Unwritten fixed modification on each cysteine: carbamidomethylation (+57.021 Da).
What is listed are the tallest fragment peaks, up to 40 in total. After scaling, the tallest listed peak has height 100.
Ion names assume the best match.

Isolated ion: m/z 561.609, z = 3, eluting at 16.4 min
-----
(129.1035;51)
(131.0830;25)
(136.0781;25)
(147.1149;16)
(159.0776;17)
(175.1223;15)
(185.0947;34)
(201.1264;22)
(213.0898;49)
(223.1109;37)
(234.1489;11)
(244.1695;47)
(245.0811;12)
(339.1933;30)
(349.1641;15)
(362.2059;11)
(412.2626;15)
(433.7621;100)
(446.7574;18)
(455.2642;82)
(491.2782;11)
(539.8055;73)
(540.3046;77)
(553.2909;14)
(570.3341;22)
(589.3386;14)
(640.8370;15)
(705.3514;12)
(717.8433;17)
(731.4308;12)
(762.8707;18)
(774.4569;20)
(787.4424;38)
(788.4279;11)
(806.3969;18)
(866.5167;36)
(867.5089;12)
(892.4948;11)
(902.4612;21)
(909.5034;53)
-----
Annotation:
147.1149 → y1 +K
234.1489 → y2 +S
362.2059 → y3 +Q
589.3386 → y5 +NI
787.4424 → y7 +PT
902.4612 → y8 +D
640.8370 → y11(2+) +SYK
705.3514 → y12(2+) +E
762.8707 → y13(2+) +D
806.3969 → y14(2+) +S
159.0776 → b2 +AS
129.1035 → y1-18
131.0830 → a2
136.0781 → Y immonium
Match: ASDESYKDPTNIQSK, 99%
PTMs: none | Formula: C70H111N19O29 | Theoretical neutral mass: 1681.7795 Da | Cleavages seen: 10 of 14 | Neutral mass: 1681.805 Da | Residues whose order the peaks leave open: S5-K7, P9-T10, N11-I12

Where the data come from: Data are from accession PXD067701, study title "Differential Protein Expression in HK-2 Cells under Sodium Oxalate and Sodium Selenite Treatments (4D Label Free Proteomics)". The origin of the sample is Homo sapiens. Conditions of this sample: strain: HK-2; material: cells; treatment: sodium oxalate. Cleavage enzyme: trypsin. The peptide ions were fragmented by HCD; the mass spectrometer was Q Exactive.